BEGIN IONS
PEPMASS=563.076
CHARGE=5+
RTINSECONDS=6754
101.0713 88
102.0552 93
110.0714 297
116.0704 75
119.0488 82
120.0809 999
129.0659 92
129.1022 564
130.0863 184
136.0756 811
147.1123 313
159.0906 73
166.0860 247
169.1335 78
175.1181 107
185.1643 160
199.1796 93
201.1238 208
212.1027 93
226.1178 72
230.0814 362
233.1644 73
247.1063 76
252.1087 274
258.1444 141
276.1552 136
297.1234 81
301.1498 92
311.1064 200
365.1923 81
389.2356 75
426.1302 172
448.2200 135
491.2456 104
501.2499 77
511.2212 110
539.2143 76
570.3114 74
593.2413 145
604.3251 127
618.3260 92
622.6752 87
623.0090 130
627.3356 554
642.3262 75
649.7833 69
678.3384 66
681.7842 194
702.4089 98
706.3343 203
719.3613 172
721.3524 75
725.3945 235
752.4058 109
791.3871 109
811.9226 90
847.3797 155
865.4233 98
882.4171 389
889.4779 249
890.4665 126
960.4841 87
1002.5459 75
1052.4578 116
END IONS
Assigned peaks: y1 = 147.1123; y2 = 276.1552; y3 = 389.2356; y6 = 752.4058; y7 = 889.4779; y8 = 1002.5459; y9++ = 570.3114; y11++ = 627.3356; y13++ = 725.3945; b2 = 311.1064; b3 = 426.1302; b4 = 539.2143; b11++ = 681.7842; y1-H2O = 129.1022; y1-NH3 = 130.0863; y2-H2O = 258.1444; y11-H2O++ = 618.3260; b2-CH4SO = 247.1063; a4 = 511.2212; internal GGH = 252.1087; internal KGD = 301.1498; internal GGHI = 365.1923; internal DFKG = 448.2200; E immonium = 102.0552; H immonium = 110.0714; F immonium = 120.0809; Y immonium = 136.0756
Peptide call: YM[+15.9949]DINFDFKGDPVGGHIHSYLLEK
ID confidence: 0.99
Could also be: none in contention
Elemental formula: C129H187N31O38S; Matched intensity: 58%; Cleavages seen: 12 of 23; Source protein: Unconventional myosin-Ig (Myo1g, Q5SUA5); Species: Mus musculus; Neutral mass: 2810.344 Da

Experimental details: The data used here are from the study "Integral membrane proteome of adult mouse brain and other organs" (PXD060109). organism=Mus musculus. Proteins were proteolysed with trypsin.